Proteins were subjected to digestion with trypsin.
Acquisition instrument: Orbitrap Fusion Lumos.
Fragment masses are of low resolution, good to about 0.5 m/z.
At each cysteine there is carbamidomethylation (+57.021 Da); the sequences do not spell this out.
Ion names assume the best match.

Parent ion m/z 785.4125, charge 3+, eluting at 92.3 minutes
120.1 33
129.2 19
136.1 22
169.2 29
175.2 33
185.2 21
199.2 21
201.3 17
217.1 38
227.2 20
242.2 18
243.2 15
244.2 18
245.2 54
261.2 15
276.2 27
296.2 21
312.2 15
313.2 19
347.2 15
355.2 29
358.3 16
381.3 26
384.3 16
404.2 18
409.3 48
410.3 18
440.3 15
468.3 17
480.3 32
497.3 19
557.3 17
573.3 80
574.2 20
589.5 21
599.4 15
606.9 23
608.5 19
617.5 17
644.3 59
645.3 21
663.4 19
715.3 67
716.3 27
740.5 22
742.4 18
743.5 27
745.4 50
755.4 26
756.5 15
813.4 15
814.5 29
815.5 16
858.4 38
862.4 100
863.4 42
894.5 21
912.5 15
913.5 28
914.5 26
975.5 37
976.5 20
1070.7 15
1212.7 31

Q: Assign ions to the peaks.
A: 120.1 is F immonium | 175.2 is y1 | 276.2 is y2 | 296.2 is b3 | 347.2 is y3 | 358.3 is y7^2 | 381.3 is a4 | 409.3 is b4 | 410.3 is b4 M+1 | 480.3 is b5 | 573.3 is y5 | 574.2 is y5 M+1 | 589.5 is b12-18^2 | 606.9 is y12-18^2 | 644.3 is y6 | 645.3 is y6 M+1 | 715.3 is y7 | 716.3 is y7 M+1 | 755.4 is b7 | 756.5 is b7 M+1 | 862.4 is y8 | 863.4 is y8 M+1 | 975.5 is y9 | 976.5 is y9 M+1

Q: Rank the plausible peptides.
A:
1. (-17.03)-QALLAQM(+15.99)QPGSAALIFAAPEATR, 0.99

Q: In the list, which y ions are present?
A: y1, y2, y3, y5, y6, y7, y8 and y9.